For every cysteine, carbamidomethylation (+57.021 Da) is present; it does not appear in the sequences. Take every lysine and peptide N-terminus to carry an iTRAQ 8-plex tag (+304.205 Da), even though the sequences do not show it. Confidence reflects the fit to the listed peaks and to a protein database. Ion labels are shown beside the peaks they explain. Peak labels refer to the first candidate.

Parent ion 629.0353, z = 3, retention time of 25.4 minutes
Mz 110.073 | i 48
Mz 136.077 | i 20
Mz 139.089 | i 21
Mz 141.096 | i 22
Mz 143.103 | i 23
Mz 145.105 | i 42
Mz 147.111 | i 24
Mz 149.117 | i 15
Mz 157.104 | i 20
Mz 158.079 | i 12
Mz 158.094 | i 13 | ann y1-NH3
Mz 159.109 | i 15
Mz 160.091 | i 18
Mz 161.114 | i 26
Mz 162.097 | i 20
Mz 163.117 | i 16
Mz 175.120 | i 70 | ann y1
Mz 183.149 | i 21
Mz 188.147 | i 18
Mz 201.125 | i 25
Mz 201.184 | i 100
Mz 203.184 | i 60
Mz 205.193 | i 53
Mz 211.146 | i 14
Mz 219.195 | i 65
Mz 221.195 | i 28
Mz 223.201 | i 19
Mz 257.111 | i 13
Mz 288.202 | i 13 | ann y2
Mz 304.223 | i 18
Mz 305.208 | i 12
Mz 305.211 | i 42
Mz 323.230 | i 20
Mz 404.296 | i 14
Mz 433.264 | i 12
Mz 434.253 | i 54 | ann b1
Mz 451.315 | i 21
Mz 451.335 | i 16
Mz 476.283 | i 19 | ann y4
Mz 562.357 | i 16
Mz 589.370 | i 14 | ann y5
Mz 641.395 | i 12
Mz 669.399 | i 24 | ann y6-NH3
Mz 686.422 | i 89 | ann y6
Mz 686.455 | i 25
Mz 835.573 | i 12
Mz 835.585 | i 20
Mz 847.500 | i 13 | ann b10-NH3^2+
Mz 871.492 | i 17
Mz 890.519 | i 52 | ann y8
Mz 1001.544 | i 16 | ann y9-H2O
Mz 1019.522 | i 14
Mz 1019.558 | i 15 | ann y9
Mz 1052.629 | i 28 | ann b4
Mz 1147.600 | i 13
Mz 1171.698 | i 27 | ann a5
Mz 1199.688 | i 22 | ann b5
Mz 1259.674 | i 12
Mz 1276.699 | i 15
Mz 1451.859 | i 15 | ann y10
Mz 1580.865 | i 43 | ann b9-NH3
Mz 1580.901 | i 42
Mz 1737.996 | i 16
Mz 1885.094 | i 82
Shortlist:
  EKEGFPITSLR, 0.99
Mass error: -4.7 ppm
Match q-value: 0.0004
Protein's organism: Felis catus
Measured neutral mass: 1884.084 Da

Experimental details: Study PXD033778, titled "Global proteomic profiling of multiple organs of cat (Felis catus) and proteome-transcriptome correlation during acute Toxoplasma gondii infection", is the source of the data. The biological source of the sample is Felis catus. Recorded for this sample: time: 7 days post-infection. The proteins underwent trypsin digestion. The data come from TripleTOF 5600.